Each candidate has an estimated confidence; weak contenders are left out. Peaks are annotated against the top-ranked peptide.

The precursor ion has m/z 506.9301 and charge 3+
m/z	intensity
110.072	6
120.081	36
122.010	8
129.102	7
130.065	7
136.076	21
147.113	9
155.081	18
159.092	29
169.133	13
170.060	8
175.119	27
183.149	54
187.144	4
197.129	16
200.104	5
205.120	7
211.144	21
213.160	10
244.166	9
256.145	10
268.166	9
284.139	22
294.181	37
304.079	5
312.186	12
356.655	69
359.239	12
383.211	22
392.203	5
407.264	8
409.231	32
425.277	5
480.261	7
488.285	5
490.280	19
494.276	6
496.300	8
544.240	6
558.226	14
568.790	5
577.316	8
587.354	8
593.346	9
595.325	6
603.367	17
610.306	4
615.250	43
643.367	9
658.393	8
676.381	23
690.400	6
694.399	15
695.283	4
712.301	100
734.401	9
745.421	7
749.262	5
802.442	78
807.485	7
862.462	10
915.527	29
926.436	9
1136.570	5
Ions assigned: 175.119 (y1); 359.239 (y3); 490.280 (y4); 603.367 (y5); 734.401 (y6); 862.462 (y8); 488.285 (y9++); 200.104 (b2); 544.240 (b5)
ID: AQDTQIGAMLMAIR, probability 0.90
Modified residues: none
Formula: C63H111N19O20S2
Cleavages seen: 8 of 13
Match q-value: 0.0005
Observed mass: 1517.768 Da

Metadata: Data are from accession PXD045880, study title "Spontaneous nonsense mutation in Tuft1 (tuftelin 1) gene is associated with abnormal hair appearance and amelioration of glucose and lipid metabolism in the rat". Taxon: Rattus norvegicus. Liver powder solubilised in 1% SDS, reduced with TCEP, alkylated with MMTS, SP4 cleanup, Lys-C/trypsin digestion, C18 desalting; 50 cm C18 nanoLC, 120 min gradient, Orbitrap Exploris 480 DDA with FAIMS (-40/-60 V). Proteins were proteolysed with trypsin. Note that the data were acquired on Orbitrap Exploris 480 with HCD fragmentation.